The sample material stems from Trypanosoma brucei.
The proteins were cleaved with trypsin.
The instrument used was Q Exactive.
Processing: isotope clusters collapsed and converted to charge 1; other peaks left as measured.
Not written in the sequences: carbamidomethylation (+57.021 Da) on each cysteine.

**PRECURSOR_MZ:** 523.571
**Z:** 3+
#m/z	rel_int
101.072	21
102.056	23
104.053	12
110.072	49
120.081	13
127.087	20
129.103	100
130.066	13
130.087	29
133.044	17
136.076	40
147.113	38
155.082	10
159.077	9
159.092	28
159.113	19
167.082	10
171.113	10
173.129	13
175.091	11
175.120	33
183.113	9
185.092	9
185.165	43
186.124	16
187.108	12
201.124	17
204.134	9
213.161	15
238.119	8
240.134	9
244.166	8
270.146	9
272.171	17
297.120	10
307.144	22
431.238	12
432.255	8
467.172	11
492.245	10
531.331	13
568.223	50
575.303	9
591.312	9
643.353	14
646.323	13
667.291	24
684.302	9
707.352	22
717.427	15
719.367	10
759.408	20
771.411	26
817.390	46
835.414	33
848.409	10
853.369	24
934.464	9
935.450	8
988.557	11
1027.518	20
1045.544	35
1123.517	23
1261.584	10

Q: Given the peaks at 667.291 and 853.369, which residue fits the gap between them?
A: A difference of 186.078 is observed; it matches tryptophan (W), residue mass 186.079.

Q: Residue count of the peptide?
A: The peptide is 12 residues long.

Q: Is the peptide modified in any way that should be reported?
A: No.

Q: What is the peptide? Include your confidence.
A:
1. KYGHTEWVTCCK (99%)

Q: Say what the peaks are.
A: E immonium at 102.056, H immonium at 110.072, y1-H2O at 129.103, y1-NH3 at 130.087, C(cam) immonium at 133.044, Y immonium at 136.076, y1 at 147.113, W immonium at 159.092, y2 at 307.144, y3 at 467.172, b8-H2O^2 at 492.245, y4 at 568.223, y5 at 667.291, y6 at 853.369

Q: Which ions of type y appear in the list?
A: y1, y2, y3, y4, y5 and y6.

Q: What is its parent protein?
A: Uncharacterized protein (Tb06.5F5.460, Q583P8), residues 167 to 178.

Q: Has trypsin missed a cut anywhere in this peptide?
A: The missed-cleavage count is 1, with no cut after K1.

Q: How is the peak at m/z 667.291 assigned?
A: The m/z 667.291 peak is y5, meaning the last 5 residues (VTCCK), charge 1+.